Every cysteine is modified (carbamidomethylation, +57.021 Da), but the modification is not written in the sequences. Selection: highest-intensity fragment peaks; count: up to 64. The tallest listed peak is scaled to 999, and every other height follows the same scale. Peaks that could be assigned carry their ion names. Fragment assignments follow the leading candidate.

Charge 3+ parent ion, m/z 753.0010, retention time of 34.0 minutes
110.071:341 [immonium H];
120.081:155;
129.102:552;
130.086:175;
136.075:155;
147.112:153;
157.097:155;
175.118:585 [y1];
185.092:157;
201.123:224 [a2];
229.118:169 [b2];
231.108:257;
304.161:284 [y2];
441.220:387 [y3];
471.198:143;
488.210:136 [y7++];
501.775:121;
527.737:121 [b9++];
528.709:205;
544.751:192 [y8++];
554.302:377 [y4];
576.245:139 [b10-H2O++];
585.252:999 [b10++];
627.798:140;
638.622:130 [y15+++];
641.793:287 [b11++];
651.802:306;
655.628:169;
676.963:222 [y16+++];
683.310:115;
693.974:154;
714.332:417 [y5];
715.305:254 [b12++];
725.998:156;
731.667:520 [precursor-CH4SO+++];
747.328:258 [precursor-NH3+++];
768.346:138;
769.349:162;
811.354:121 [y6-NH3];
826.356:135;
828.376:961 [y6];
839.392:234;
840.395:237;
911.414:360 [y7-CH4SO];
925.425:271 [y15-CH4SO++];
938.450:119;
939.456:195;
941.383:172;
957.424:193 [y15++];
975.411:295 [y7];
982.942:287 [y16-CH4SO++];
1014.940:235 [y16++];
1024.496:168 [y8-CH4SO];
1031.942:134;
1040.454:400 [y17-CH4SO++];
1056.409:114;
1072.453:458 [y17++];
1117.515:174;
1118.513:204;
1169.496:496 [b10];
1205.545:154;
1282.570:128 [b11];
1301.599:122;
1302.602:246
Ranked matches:
  IDDGHRLCSDLM[Oxidation]NCLHER [very high]
Molecular formula: C89H145N31O32S3 | Calculated mass: 2255.9834 Da | Precursor mass error: -1.0 ppm | Share of listed intensity explained: 64% | Bonds covered: 12 of 17 | From protein: Protein kinase C and casein kinase substrate in neurons protein 2 (PACSIN2, Q9UNF0) | Observed mass: 2255.981 Da

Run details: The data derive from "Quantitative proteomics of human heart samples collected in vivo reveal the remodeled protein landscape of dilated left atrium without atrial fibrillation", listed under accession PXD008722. The specimen is from Homo sapiens. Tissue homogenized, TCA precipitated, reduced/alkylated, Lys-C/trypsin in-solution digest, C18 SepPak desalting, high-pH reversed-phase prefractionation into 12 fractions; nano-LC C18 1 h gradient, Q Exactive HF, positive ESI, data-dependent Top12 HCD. Sample details: material: right atrium biopsy; clinical group: mitral valve regurgitation; fraction: 3. The protease used was trypsin. The method of fragmentation was HCD.